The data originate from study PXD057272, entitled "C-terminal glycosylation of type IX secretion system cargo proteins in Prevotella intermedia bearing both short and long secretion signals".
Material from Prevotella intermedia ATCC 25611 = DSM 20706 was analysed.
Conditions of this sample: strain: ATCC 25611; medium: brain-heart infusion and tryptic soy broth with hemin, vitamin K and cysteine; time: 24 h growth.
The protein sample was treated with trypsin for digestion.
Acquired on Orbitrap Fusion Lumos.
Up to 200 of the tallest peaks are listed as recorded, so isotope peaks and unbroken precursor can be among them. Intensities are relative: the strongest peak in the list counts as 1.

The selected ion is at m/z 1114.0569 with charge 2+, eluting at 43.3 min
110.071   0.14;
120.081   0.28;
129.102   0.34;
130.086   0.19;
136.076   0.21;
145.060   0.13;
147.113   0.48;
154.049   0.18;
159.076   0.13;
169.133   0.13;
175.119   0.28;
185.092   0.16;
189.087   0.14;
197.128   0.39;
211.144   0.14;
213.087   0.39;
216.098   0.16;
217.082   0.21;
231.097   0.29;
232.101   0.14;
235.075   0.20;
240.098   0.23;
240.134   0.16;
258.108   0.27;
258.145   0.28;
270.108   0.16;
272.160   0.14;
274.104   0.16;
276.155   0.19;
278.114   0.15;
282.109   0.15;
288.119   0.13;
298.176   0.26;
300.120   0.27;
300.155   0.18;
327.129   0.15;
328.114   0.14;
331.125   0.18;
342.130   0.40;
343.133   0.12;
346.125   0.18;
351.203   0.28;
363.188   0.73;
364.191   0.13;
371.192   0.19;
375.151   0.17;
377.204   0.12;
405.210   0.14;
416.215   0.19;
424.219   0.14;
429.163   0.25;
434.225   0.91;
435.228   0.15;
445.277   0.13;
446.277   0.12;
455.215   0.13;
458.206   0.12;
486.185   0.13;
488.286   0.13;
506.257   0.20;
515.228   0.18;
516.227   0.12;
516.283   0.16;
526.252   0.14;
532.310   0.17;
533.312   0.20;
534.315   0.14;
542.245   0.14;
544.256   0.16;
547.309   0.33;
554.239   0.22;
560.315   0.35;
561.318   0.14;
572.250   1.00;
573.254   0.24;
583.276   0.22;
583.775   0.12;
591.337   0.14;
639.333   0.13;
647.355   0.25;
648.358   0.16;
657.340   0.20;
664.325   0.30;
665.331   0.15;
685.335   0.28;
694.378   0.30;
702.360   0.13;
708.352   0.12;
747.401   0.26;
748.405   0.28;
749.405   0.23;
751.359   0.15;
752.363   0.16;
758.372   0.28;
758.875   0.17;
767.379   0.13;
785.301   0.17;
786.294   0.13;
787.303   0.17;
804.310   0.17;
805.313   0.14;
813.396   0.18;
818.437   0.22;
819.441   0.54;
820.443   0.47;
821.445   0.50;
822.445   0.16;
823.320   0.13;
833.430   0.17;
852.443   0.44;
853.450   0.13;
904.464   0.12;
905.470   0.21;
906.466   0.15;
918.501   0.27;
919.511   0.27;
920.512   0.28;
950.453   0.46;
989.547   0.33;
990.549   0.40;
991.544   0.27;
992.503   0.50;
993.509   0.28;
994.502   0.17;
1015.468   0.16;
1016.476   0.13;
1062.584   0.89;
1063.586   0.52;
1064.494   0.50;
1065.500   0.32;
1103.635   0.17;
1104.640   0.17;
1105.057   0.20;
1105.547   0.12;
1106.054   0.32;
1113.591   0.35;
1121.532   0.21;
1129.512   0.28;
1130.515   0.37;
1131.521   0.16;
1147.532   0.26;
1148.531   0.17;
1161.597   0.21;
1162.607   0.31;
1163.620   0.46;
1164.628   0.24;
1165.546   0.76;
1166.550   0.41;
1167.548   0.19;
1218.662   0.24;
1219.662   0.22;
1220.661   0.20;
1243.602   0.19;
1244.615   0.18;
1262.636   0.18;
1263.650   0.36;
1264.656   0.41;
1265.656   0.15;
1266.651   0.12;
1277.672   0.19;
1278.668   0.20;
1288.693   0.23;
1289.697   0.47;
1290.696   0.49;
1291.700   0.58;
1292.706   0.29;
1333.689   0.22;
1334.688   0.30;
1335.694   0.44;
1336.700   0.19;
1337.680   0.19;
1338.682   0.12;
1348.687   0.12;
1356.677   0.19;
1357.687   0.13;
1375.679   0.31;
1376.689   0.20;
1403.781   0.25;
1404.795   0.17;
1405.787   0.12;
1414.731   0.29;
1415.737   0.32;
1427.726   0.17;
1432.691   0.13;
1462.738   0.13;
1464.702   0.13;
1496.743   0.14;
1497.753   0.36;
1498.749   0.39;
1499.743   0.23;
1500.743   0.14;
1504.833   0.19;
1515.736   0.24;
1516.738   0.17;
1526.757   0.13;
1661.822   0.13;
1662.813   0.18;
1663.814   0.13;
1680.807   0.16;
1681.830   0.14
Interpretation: (+26.02)-IGTC(+57.02)GGLQHNTPIGTFIASEK
Match confidence: 85%
Alternatives: none found
Modifications: an acetaldehyde adduct on the N-terminus and carbamidomethylation on C4; Theoretical neutral mass: 2226.1103 Da; Bonds covered: 18 of 20; Order not fixed by the main ion series: I1-G2, P12-I13
Matched peaks: 147.113 = y1+ +K, 276.155 = y2+ +E, 363.188 = y3+ +S, 434.225 = y4+ +A, 547.309 = y5+ +I, 694.378 = y6+ +F, 852.443 = y8+ +GT, 1062.584 = y10+ +PI, 1277.672 = y12+ +NT, 1414.731 = y13+ +H, 197.128 = b2+ +(+26.02)-IG, 298.176 = b3+ +T, 458.206 = b4+ +C(+57.02), 515.228 = b5+ +G, 572.250 = b6+ +G, 685.335 = b7+ +L, 813.396 = b8+ +Q, 950.453 = b9+ +H, 1064.494 = b10+ +N, 1165.546 = b11+ +T, 583.276 = b11++, 1375.679 = b13+ +PI, 1432.691 = b14+ +G, 767.379 = b15++ +T, 1680.807 = b16+ +F, 129.102 = y1-H2O+, 130.086 = y1-NH3+, 258.145 = y2-H2O+, 416.215 = y4-H2O+, 819.441 = y15-H2O++, 554.239 = b6-H2O+, 1147.532 = b11-H2O+, 1515.736 = b15-H2O+, 758.372 = b15-H2O++, 1662.813 = b16-H2O+, 169.133 = a2+, 544.256 = a6+, 657.340 = a7+, 1105.057 = prec-H2O++, 159.076 = int GT, 189.087 = int SE-CO, 211.144 = int PI, 216.098 = int NT, 217.082 = int SE, 270.108 = int ASE-H2O, 272.160 = int IGT, 288.119 = int ASE, 516.283 = int PIGTF, 110.071 = imm. H, 120.081 = imm. F, 364.191 = y3+ 13C, 435.228 = y4+ 13C, 516.227 = b5+ 13C, 573.254 = b6+ 13C, 583.775 = b11++ 13C, 758.875 = b15-H2O++ 13C, 853.450 = y8+ 13C, 1063.586 = y10+ 13C, 1065.500 = b10+ 13C, 1148.531 = b11-H2O+ 13C, 1166.550 = b11+ 13C, 1167.548 = b11+ 13C2, 1278.668 = y12+ 13C, 1376.689 = b13+ 13C, 1415.737 = y13+ 13C, 1516.738 = b15-H2O+ 13C, 1663.814 = b16-H2O+ 13C